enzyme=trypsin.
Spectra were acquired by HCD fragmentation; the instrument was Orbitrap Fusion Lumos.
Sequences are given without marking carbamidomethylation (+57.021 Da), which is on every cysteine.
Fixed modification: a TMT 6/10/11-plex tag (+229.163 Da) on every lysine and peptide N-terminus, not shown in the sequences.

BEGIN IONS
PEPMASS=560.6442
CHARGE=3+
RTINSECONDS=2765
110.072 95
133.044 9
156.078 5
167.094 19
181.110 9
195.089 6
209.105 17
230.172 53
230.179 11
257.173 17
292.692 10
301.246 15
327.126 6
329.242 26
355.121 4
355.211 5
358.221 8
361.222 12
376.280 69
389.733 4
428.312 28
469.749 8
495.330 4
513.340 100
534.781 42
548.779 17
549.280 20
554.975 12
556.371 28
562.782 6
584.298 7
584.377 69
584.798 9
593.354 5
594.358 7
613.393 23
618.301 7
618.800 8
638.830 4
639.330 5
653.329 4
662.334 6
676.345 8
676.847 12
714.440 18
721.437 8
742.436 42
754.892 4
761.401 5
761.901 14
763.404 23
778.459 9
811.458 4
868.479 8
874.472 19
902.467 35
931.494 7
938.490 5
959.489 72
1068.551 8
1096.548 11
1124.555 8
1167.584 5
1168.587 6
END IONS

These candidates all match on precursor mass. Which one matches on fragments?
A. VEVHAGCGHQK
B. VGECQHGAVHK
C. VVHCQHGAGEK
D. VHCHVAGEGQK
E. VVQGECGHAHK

VVQGECGHAHK, choice E. b and y ions that find a matching peak: 3 for A, 7 for B, 4 for C, 3 for D and 25 for E.

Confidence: 99%
What each peak is: y1 376.280 | y2 513.340 | y2 2+ 257.173 | y3 584.377 | y3 2+ 292.692 | y4 721.437 | y4 2+ 361.222 | y5 778.459 | y5 2+ 389.733 | y6 938.490 | y6 2+ 469.749 | y8 1124.555 | y8 2+ 562.782 | y10 2+ 676.345 | b1 329.242 | b2 428.312 | b3 556.371 | b4 613.393 | b5 742.436 | b6 902.467 | b7 959.489 | b8 1096.548 | b8 2+ 548.779 | b9 1167.584 | b9 2+ 584.298 | y2-H2O 495.330 | y9-NH3 2+ 618.301 | a1 301.246 | a5 714.440 | a6 874.472 | a7 931.494 | a8 1068.551 | int(GH-CO) 167.094 | int(HA-CO) 181.110 | int(GH) 195.089 | int(HA) 209.105 | int(CGH) 355.121 | imm(H) 110.072 | imm(C(cam)) 133.044 | tag ion 230.172 | b8 2+ M+1 549.280 | b9 2+ M+1 584.798 | y9-NH3 2+ M+1 618.800 | y10 2+ M+1 676.847 | b9 M+1 1168.587